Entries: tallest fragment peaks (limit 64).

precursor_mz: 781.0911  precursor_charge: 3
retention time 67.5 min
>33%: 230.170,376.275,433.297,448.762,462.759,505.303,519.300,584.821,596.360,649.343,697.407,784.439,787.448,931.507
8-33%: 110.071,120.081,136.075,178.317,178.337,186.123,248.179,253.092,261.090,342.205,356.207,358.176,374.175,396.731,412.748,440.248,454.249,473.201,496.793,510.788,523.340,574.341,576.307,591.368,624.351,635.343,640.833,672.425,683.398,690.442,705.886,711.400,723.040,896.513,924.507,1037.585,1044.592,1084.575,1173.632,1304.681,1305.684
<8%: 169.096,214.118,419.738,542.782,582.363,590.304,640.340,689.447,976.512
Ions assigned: 376.275 (y1) | 433.297 (y2) | 596.360 (y3) | 697.407 (y4) | 784.439 (y5) | 931.507 (y6) | 1044.592 (y7) | 1173.632 (y8) | 1304.681 (y9) | 214.118 (b2) | 672.425 (b4) | 787.448 (b5) | 924.507 (b6) | 462.759 (b6^2+) | 1037.585 (b7) | 519.300 (b7^2+) | 584.821 (b8^2+) | 649.343 (b9^2+) | 705.886 (b10^2+) | 454.249 (b6-NH3^2+) | 510.788 (b7-NH3^2+) | 576.307 (b8-NH3^2+) | 640.340 (b9-H2O^2+) | 640.833 (b9-NH3^2+) | 186.123 (a2) | 896.513 (a6) | 253.092 (int(DH)) | 261.090 (int(ME)) | 374.175 (int(IME)) | 574.341 (int(TK[TMT6plex]D)) | 711.400 (int(TK[TMT6plex]DH)) | 110.071 (imm H) | 120.081 (imm F) | 136.075 (imm Y) | 230.170 (tag ion) | 1305.684 (y9 iso1)
Leading candidate: NVTK[TMT6plex]DHIMEIFSTYGK[TMT6plex], 0.99
Formula: C100[13C]8H171N23[15N]2O30S
Calculated monoisotopic mass: 2340.2553 Da
Mass error: -1.7 ppm
Share of listed intensity explained: 71%
Cleavages seen: 13 of 15
Protein match: RNA-binding protein with serine-rich domain 1 (RNPS1, Q15287)
Location: 171-186
Measured neutral mass: 2340.251 Da

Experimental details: Derived from Homo sapiens. Conditions of this sample: material: cultured cells. The peptides come from proteins digested with trypsin. Run on Orbitrap Fusion Lumos, fragmented with HCD.